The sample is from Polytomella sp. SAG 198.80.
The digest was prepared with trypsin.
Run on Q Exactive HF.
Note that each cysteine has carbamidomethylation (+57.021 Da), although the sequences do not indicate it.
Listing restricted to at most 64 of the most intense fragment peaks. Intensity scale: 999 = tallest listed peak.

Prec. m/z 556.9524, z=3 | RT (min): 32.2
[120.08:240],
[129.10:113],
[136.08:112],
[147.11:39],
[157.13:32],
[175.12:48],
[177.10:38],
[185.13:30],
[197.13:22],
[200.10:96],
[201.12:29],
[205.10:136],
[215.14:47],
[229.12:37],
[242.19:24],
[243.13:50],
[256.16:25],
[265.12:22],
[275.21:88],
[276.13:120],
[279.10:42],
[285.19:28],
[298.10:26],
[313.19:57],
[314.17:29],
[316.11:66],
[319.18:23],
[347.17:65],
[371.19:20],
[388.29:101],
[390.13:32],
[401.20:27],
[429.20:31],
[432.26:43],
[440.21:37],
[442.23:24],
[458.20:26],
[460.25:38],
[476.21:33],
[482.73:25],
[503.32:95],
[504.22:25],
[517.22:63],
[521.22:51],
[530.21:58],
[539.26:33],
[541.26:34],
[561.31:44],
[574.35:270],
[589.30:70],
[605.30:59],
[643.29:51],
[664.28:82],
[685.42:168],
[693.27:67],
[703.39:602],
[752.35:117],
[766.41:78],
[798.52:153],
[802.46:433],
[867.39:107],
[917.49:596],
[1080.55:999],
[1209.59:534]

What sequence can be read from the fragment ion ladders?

The neutral mass is 1667.835 Da for the 3+ precursor at m/z 556.9524.

Starting from water plus a proton (19.018), the y series reads from the C-terminus:
y1 147.11: +128.09 = K
y2 275.21: +128.10 = K
y3 388.29: +113.08 = L/I
y4 503.32: +115.03 = D
y5 574.35: +71.03 = A
y6 703.39: +129.04 = E
y7 802.46: +99.07 = V
y8 917.49: +115.03 = D
y9 1080.55: +163.06 = Y
y10 1209.59: +129.04 = E
Delta (MH+ - last y): 459.25 = residues left unassigned

b-ion ladder, read starting at the N-terminus, from a single proton (1.007):
b2 205.10: +204.09 = a gap that fits F + G (order open)
b3 276.13: +71.03 = A
b4 347.17: +71.04 = A
b5 460.25: +113.08 = L/I
b6 589.30: +129.05 = E
b8 867.39: +278.09 = a gap that fits D + Y, or F + M, or M + M(+15.99) (order open)

Putting the steps together: [204.09]AALEYDVEADLKK. This is not a full sequence. L = Leu or Ile.

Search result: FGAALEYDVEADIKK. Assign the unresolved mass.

FG accounts for the 204.09 gap (calc. 204.090).
Calculated mass 1667.841 Da; observed 1667.835 Da.

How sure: firm, 99%
Peak identities: F immonium 120.08; y1-H2O 129.10; Y immonium 136.08; y1 147.11; internal-AL-CO 157.13; a2 177.10; internal-AL 185.13; internal-GAA 200.10; internal-VE-CO 201.12; b2 205.10; internal-LE-CO 215.14; internal-VE 229.12; internal-IK 242.19; internal-LE 243.13; internal-AAL 256.16; y2 275.21; b3 276.13; internal-YD 279.10; internal-EAD-H2O 298.10; internal-GAAL 313.19; internal-EAD 316.11; a4 319.18; b4 347.17; y3 388.29; internal-EADI 429.20; a5 432.26; b5 460.25; y4 503.32; internal-LEYD 521.22; y5 574.35; b6 589.30; y10^2 605.30; y6 703.39; y7 802.46; b8 867.39; y8 917.49; y9 1080.55; y10 1209.59